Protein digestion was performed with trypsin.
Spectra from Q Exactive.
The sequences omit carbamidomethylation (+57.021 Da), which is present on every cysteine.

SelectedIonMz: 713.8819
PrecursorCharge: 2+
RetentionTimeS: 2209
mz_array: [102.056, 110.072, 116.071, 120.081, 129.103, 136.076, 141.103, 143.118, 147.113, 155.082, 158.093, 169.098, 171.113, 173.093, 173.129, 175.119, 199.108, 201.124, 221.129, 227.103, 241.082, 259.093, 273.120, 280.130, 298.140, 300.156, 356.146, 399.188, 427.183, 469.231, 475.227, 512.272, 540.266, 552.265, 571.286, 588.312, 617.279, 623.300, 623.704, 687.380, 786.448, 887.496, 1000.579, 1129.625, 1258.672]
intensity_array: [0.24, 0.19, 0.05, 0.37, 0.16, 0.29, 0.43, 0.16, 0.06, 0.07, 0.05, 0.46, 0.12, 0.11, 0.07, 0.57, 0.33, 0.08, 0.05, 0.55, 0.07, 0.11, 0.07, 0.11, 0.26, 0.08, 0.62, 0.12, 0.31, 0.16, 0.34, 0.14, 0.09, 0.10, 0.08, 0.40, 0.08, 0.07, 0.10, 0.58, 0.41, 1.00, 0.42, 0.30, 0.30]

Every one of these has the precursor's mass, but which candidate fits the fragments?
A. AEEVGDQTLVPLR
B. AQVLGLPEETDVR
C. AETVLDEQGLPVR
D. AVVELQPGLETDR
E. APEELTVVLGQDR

Select E (APEELTVVLGQDR). The b and y ions that match come to 1 for A, 1 for B, 1 for C, 2 for D and 13 for E.

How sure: 99%
Fragment annotation: 102.056 is E immonium; 141.103 is a2; 143.118 is internal LG-CO; 158.093 is y1-NH3; 169.098 is b2; 171.113 is internal LG; 173.129 is internal TV-CO; 175.119 is y1; 199.108 is internal PE-CO; 201.124 is internal TV; 227.103 is internal PE; 241.082 is internal EE-H2O; 259.093 is internal EE; 273.120 is y2-NH3; 280.130 is b3-H2O; 298.140 is b3; 356.146 is internal PEE; 399.188 is a4; 427.183 is b4; 469.231 is internal PEEL; 475.227 is y4; 512.272 is a5; 540.266 is b5; 571.286 is y5-NH3; 588.312 is y5; 623.300 is b6-H2O; 687.380 is y6; 786.448 is y7; 887.496 is y8; 1000.579 is y9; 1129.625 is y10; 1258.672 is y11